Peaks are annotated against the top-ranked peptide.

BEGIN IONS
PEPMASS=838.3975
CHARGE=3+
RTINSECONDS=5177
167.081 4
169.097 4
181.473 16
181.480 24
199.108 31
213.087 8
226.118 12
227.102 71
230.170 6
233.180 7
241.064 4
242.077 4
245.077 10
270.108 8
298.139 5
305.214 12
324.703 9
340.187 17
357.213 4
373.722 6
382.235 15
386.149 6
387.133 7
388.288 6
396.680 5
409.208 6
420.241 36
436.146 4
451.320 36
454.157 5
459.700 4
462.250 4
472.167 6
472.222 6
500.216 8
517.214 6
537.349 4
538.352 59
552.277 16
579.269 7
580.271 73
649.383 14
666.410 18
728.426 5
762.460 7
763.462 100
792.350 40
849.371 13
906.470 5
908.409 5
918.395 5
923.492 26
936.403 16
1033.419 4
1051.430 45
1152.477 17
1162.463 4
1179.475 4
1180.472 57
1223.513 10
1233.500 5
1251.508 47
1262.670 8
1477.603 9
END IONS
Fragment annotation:
763.462  y4
580.271  b2
227.102  int(PE)
538.352  y2
1180.472  b8
1251.508  b9
1051.430  b7
792.350  b4
420.241  b1
451.320  y1
199.108  int(PE-CO)
923.492  y5
666.410  y3
340.187  int(PEI)
1152.477  a8
552.277  a2
936.403  b6
382.235  y4(2+)
649.383  y3-NH3
849.371  b5
226.118  int(PQ)
305.214  tag ion
1223.513  a9
245.077  int(DE)
324.703  y3-H2O(2+)
1477.603  b11
500.216  int(PEIC[+57.0215])
1262.670  y8
213.087  int(PD)
270.108  int(PDG)
472.167  int(PDGSD)
386.149  int(C[+57.0215]PQ)
373.722  y4-NH3(2+)
298.139  int(EAP)
908.409  a6
918.395  b6-H2O
1233.500  b9-H2O
906.470  y5-NH3
1033.419  b7-H2O
169.097  int(AP)
1162.463  b8-H2O
462.250  y5(2+)
Likeliest peptide: [+304.2071]-DC[+57.0215]PDGSDEAPEIC[+57.0215]PQSK[+304.2071] (confidence 0.99)
PTMs: a TMTpro tag on the N-terminus, carbamidomethylation on C2, carbamidomethylation on C13 and a TMTpro tag on K17 | Elemental formula: C91[13C]14H167N23[15N]4O39S2 | Explained intensity: 86% | Cleavages seen: 14 of 16 | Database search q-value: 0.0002 | Measured neutral mass: 2512.171 Da | Order taken from the database: P3-D4, P10-E11

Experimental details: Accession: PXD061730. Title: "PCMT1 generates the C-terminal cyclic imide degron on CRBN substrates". Species listed for the study: Homo sapiens and Mus musculus. Sample details: run type: fraction series; material: hippocampus; tmt channels: wild type and Crbn knockout mice (4 each); fraction: 4. The digest was prepared with trypsin. Peptides were fragmented with HCD and the spectra were recorded on Orbitrap Eclipse.